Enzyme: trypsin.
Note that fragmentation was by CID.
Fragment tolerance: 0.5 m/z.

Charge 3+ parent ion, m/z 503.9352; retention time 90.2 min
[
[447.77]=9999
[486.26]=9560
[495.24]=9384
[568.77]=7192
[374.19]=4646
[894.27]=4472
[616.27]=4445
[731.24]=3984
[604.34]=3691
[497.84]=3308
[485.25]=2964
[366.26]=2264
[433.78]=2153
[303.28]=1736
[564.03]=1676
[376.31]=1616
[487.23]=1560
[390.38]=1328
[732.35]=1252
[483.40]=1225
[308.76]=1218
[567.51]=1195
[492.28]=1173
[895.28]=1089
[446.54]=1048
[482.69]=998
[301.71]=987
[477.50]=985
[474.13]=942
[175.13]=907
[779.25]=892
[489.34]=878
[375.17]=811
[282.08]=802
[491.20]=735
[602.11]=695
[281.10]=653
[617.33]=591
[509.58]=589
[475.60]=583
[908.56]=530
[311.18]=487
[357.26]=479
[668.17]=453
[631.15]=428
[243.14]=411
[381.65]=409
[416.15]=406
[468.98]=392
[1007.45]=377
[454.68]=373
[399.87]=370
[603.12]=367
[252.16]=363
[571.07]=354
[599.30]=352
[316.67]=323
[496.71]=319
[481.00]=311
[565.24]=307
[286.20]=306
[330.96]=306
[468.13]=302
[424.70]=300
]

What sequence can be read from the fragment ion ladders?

For the precursor at m/z 503.9352 in charge state 3+, the neutral mass is 1508.784 Da.

y ions in order from the C-terminus, measured from water plus a proton (19.018):
y1 175.13: +156.11 = R
y2 303.28: +128.15 = Q
y3 374.19: +70.91 = A
y5 616.27: +242.08 = a gap consistent with E + L/I, or N + Q
y6 779.25: +162.98 = Y
y7 908.56: +129.31 = E
Spacing between the final y ion and MH+: 601.23 = tentatively W + W, after taking off the terminal +229.16

Reading the b ions from the N-terminus, with a proton (1.007) as the start:
b2 474.13: +473.12 = a gap consistent with D + E, or F + P, or L/I + M, or M(+15.99) + P, after taking off the terminal +229.16
b3 602.11: +127.98 = Q
b4 731.24: +129.13 = E
b5 894.27: +163.03 = Y
b6 1007.45: +113.18 = L/I

The complement of y 374.19 lies 129.16 from b 1007.45: E

That gives (473.12 Da)QEYLEAQR; these steps do not settle the rest. Any L could be I.

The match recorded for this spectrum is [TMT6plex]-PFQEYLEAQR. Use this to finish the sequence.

Gap 473.12 -> [TMT6plex]-PF (473.284)
Total: 1508.783 Da calculated, 1508.784 Da from the precursor.

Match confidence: 99%
Peak annotations:
| m/z | ion |
|---|---|
| 447.77 | b_5^2+ |
| 495.24 | b_6-18^2+ |
| 568.77 | b_7^2+ |
| 374.19 | y_3 |
| 894.27 | b_5 |
| 616.27 | y_5 |
| 731.24 | b_4 |
| 604.34 | b_8^2+ |
| 497.84 | precursor-18^3+ |
| 485.25 | y_4-18 |
| 366.26 | b_4^2+ |
| 303.28 | y_2 |
| 390.38 | y_6^2+ |
| 732.35 | b_4 isotope |
| 308.76 | y_5^2+ |
| 895.28 | b_5 isotope |
| 301.71 | b_3^2+ |
| 474.13 | b_2 |
| 175.13 | y_1 |
| 779.25 | y_6 |
| 375.17 | y_3 isotope |
| 602.11 | b_3 |
| 617.33 | y_5 isotope |
| 908.56 | y_7 |
| 1007.45 | b_6 |
| 454.68 | y_7^2+ |
| 603.12 | b_3 isotope |
| 252.16 | y_4^2+ |
| 599.30 | y_5-17 |